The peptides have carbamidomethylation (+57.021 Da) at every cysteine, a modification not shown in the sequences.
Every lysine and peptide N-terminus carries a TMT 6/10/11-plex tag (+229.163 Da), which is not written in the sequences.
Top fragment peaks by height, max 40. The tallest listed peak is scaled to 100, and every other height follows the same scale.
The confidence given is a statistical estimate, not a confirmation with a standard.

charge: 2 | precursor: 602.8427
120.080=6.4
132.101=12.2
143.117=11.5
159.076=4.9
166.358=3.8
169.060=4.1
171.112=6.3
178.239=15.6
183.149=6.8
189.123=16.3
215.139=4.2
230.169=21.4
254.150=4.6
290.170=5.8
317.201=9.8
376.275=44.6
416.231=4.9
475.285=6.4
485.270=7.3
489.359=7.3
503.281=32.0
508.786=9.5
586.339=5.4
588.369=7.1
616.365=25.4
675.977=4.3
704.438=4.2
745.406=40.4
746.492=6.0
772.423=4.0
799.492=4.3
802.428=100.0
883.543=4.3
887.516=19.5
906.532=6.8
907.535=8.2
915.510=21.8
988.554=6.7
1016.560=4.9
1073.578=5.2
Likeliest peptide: SWIEGLTGL [99%]
Formula: C53[13C]4H90N11[15N]O16
Calculated monoisotopic mass: 1203.6702 Da
Error: +0.5 ppm
Explained intensity: 67%
Bond coverage: 8 of 8
From protein: Calponin (CNN2, A0ABI8A920)
Organism: Felis catus
Measured neutral mass: 1203.671 Da
Termini: one end was not made by the enzyme
Order not shown by the fragments: none
Peak identities: y1 (132.101), y2 (189.123), y3 (290.170), b1 (317.201), b2 (503.281), b3 (616.365), b4 (745.406), b5 (802.428), b6 (915.510), b7 (1016.560), b8 (1073.578), y2-18 (171.112), b2-18 (485.270), a2 (475.285), a3 (588.369), a6 (887.516), int. TG (159.076), int. LT (215.139), cleaved tag (230.169)

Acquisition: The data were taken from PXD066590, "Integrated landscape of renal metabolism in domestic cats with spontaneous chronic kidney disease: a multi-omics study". Sample origin: Felis catus. Sample details: material: kidney medulla. Proteins were digested with trypsin. Data were collected on Orbitrap Fusion Lumos.